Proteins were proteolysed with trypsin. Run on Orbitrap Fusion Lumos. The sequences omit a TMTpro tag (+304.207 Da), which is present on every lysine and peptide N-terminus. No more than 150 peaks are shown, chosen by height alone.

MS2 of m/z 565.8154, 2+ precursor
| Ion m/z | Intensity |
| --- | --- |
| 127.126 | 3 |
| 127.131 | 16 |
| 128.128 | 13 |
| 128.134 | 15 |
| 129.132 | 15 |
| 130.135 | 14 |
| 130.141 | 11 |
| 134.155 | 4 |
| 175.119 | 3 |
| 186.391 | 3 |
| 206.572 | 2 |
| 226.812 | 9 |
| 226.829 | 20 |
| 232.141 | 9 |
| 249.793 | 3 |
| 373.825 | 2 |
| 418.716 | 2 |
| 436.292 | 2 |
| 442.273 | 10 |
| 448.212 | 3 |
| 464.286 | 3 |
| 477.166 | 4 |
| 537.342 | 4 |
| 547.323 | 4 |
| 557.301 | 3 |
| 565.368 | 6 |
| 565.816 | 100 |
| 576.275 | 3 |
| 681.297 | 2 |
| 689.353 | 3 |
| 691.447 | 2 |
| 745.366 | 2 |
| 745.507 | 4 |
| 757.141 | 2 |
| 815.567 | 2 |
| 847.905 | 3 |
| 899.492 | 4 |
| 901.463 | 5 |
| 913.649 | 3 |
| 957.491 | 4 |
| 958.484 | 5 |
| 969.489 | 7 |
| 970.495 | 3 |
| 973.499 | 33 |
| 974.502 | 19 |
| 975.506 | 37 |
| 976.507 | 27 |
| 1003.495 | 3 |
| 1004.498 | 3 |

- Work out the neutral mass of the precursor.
  With 1.00728 as the proton mass, (m/z − 1.00728) × 2 = 1129.616 Da.

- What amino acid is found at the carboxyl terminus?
  Arginine, R.

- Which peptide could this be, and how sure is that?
  HLQSEGR
Reliability: 98%
Could also be: none in contention

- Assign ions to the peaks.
  tag reporter 127.13; tag reporter 127.13; tag reporter 128.13; tag reporter 128.13; tag reporter 129.13; tag reporter 130.14; tag reporter 130.14; tag reporter 134.16; y1 175.12; y2 232.14; b1 442.27; y4 448.21; b2-H2O 537.34; precursor-NH3^2 557.30; precursor^2 565.82; y5 576.28; y6 689.35; b5 899.49

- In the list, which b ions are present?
  b1 and b5.

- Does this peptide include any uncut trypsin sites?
  No missed sites.

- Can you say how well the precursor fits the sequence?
  The error is -0.2 ppm, given a calculated m/z of 565.8155.